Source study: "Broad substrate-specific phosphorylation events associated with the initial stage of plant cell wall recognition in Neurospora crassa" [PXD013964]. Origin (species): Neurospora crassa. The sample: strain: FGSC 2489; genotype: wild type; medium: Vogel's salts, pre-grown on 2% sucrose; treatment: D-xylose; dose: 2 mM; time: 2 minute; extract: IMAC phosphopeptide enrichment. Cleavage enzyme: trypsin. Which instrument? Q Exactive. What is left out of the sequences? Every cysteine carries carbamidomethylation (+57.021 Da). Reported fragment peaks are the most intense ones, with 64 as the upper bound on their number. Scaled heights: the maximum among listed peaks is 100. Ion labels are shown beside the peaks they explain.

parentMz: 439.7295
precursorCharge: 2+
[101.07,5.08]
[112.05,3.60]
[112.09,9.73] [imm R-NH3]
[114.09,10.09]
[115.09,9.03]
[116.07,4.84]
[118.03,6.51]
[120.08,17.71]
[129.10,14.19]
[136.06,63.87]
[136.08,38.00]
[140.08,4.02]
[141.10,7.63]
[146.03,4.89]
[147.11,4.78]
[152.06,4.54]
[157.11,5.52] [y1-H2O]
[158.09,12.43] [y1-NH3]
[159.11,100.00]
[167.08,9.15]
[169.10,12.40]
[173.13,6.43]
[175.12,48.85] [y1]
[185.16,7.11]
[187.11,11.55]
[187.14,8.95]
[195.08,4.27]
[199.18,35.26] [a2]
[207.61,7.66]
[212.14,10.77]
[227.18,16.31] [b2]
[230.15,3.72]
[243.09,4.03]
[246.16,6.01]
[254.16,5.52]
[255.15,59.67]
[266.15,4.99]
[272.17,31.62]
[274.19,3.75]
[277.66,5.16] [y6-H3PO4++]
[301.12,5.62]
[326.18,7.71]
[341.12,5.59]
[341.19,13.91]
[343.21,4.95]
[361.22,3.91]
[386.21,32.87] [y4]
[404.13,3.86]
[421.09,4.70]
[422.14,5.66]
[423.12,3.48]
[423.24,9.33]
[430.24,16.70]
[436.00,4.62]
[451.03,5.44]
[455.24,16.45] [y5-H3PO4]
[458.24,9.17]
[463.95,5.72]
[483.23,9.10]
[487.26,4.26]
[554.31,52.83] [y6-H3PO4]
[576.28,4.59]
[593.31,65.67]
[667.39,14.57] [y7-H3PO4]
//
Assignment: ILVS[Phospho]PGGR, fair; or LLQT[Phospho]PAR, speculative